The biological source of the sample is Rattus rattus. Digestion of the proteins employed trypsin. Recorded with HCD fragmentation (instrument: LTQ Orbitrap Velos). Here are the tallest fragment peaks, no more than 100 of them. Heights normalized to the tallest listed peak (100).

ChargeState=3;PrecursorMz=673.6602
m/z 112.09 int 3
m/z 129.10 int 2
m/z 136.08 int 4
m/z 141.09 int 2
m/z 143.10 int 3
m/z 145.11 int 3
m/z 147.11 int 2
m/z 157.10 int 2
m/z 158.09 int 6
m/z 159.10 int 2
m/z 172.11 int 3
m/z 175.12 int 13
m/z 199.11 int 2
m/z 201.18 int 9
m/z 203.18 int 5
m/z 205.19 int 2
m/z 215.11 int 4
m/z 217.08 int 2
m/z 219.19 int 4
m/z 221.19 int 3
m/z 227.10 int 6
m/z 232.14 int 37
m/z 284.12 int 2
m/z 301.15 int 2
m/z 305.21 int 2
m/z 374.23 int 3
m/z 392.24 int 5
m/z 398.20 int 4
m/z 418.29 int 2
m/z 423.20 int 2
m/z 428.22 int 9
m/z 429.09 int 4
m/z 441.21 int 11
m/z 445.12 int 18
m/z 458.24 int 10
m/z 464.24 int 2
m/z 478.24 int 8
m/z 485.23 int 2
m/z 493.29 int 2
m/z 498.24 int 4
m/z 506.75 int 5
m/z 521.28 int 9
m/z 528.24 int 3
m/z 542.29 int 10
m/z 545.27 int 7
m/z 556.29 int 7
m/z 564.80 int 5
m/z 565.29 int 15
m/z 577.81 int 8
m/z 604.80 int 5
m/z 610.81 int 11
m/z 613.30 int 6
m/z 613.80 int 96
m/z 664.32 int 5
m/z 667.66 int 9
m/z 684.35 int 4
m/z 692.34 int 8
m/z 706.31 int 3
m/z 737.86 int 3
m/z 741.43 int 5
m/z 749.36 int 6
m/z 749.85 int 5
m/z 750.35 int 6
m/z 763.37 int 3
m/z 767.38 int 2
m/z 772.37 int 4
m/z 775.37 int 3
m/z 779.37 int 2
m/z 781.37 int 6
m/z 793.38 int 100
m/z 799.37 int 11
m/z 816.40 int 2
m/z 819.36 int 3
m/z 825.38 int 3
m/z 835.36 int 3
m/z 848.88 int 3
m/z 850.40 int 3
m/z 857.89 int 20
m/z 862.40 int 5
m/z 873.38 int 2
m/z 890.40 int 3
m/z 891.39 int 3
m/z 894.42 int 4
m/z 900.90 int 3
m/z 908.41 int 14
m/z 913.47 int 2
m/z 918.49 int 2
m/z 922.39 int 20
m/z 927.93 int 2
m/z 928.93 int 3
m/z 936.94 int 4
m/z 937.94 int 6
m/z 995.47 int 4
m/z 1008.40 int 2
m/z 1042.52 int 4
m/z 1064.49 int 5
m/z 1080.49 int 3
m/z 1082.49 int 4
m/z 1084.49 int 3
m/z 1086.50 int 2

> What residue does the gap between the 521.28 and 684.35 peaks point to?
Subtraction gives 163.07, which matches the residue mass of tyrosine (Y) (163.06).

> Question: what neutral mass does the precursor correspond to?
Taking the proton mass 1.00728 off the m/z and then multiplying by 3 gives 2017.959 Da.

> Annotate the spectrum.
793.38 y7, 613.80 b8^2, 232.14 y2, 908.41 y8, 175.12 y1, 610.81 y11^2, 799.37 b4, 441.21 y4-NH3, 458.24 y4, 521.28 b2, 428.22 internal-DRGV, 667.66 p-H2O^3, 478.24 b5^2, 692.34 y6, 556.29 b7^2, 545.27 y5, 781.37 b11^2, 750.35 y13^2 M+1, 227.10 internal-PE, 158.09 y1-NH3, 664.32 b9^2, 392.24 b1, 604.80 b8-H2O^2, 749.85 y13^2, 506.75 b6^2, 1064.49 y10, 995.47 b6-NH3, 772.37 b11-H2O^2, 894.42 b13^2, 684.35 b3, 136.08 immonium Y, 498.24 b6-NH3^2, 215.11 y2-NH3, 775.37 y7-H2O, 737.86 b10^2, 112.09 immonium R-NH3, 891.39 y8-NH3, 890.40 y8-H2O, 528.24 y5-NH3, 199.11 internal-PE-CO, 157.10 internal-GV, 284.12 internal-PEG, 217.08 internal-N(+0.98)T, 305.21 tag ion, 129.10 internal-GV-CO, 493.29 a2

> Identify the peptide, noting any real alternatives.
(+304.21)-SEYDRGVN(+0.98)TFSPEGR
Confidence in the match: 0.99

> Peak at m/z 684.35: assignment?
m/z 684.35, ion b3, the first 3 residues (SEY), charge 1+.

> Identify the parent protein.
Proteasome subunit alpha type-5 (Psma5, P34064, Rattus norvegicus), residues 6 to 20.

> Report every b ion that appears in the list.
b1, b2, b3, b4, b5, b6, b7, b8, b9, b10, b11 and b13.

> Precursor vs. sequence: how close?
The calculated m/z equals 673.6622; accordingly, the error equals -3.0 ppm.